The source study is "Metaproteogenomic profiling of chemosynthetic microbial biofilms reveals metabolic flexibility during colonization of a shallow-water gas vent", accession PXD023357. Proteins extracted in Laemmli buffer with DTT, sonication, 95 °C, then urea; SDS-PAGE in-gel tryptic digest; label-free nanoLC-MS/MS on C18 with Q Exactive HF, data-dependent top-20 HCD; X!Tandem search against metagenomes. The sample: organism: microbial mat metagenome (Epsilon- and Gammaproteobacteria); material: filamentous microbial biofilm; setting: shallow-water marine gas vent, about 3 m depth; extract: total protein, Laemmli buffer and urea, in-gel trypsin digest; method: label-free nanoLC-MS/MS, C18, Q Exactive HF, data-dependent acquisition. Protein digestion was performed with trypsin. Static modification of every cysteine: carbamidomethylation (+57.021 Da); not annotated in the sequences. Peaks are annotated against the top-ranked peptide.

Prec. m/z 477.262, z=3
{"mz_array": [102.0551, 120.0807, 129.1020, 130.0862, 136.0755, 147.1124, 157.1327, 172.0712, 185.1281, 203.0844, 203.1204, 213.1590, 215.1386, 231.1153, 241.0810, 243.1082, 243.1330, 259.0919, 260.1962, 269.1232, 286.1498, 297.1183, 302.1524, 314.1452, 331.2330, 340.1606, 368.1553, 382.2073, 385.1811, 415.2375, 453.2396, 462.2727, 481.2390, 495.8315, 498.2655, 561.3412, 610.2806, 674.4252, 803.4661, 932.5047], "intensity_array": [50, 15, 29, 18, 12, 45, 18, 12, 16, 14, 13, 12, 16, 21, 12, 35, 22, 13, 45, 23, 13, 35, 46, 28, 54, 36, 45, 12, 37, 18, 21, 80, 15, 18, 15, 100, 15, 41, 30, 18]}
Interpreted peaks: 147.11 is y1 +K; 260.20 is y2 +L; 331.23 is y3 +A; 462.27 is y4 +M; 561.34 is y5 +V; 674.43 is y6 +I; 803.47 is y7 +E; 932.50 is y8 +E; 243.11 is b3 +AGN; 314.15 is b4 +A; 385.18 is b5 +A; 498.27 is b6 +L; 129.10 is y1-H2O; 130.09 is y1-NH3; 297.12 is b4-NH3; 368.16 is b5-NH3; 481.24 is b6-NH3; 610.28 is b7-NH3; 286.15 is a4; 157.13 is int. AL-CO; 172.07 is int. GN; 185.13 is int. AL; 203.08 is int. MA; 203.12 is int. VM-CO; 213.16 is int. IV; 215.14 is int. LE-CO; 231.12 is int. VM; 241.08 is int. EE-H2O; 243.13 is int. LE; 259.09 is int. EE; 302.15 is int. VMA; 415.24 is int. IVMA; 102.06 is immonium E
First choice: AGNAALEEIVMALK (0.99)
Modifications: none; Chemical formula: C62H108N16O20S; Monoisotopic mass: 1428.7647 Da; Matched intensity: 88%; Bonds covered: 11 of 13; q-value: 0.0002